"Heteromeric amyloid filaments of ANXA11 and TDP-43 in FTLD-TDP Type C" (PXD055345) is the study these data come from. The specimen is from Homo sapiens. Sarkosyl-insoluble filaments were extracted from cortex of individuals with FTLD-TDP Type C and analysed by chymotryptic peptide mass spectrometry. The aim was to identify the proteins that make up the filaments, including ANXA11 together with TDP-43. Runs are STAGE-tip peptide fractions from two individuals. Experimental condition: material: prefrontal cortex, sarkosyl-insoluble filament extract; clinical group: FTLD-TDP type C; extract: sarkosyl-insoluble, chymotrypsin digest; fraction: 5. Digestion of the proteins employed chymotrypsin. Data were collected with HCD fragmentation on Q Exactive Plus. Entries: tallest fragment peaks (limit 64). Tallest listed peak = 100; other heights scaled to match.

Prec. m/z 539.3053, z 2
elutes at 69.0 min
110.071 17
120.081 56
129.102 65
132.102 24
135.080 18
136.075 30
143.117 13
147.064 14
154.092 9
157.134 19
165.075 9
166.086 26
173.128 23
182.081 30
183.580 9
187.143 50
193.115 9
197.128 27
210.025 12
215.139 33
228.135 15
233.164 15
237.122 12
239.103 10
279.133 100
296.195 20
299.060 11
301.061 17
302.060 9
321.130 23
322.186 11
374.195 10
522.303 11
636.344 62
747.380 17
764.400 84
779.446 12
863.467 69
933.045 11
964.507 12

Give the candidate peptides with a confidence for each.
1. LTVQNTVRF (very strong)

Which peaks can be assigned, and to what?
120.081 F immonium, 166.086 y(1), 187.143 a(2), 197.128 b(2)-H2O, 215.139 b(2), 228.135 int. VQ, 296.195 b(3)-H2O, 322.186 y(2), 374.195 y(6)-NH3^2+, 522.303 y(4), 636.344 y(5), 747.380 y(6)-NH3, 764.400 y(6), 863.467 y(7), 964.507 y(8)

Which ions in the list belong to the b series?
b2.

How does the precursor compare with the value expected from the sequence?
From the calculated m/z, 539.3062, an error of -1.7 ppm follows.

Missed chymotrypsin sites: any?
1, C-terminal to L1.